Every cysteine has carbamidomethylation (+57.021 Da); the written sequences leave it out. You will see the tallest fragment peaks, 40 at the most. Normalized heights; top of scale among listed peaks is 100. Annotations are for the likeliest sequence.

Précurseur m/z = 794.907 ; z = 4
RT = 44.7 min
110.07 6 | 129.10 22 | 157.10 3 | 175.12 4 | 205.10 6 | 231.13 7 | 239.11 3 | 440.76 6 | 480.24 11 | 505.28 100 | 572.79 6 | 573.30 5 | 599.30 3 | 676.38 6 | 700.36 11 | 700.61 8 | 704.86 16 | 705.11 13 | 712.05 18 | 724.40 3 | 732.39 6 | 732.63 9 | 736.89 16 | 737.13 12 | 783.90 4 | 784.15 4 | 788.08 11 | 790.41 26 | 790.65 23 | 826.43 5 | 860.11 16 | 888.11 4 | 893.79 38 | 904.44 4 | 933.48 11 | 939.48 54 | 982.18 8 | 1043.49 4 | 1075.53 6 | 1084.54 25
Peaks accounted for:
- y1 +R, 175.12
- y6, 724.40
- y7^2 +R, 440.76
- y8^2 +E, 505.28
- y18^3, 712.05
- y20^3 +LD, 788.08
- y21^3 +D, 826.43
- y22^3 +T, 860.11
- y23^3 +T, 893.79
- y24^3 +H, 939.48
- y24^4, 704.86
- y25^3 +K, 982.18
- y25^4, 736.89
- b5, 599.30
- b6 +T, 700.36
- b9 +DLD, 1043.49
- b19^2, 1084.54
- b4-H2O, 480.24
- b19-H2O^2, 1075.53
- a2, 205.10
- parent-H2O^4, 790.41
- parent-NH3^4, 790.65
- int. HT, 239.11
- imm H, 110.07
- y24^4 M+1, 705.11
- y25^4 M+1, 737.13
Assignment: TMKHTTDLDASKIRSGYFDERYVLSSR
Estimated probability: 0.90
Mods: none
Theoretical neutral mass: 3175.5720 Da
Explained intensity: 82%
Species: Homo sapiens
Residues the ladder does not order: T1-M2, L8-D9, A10-D19, Y22-S26

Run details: Material from Homo sapiens was analysed. Proteins were proteolysed with trypsin. Fragment ions were generated by HCD.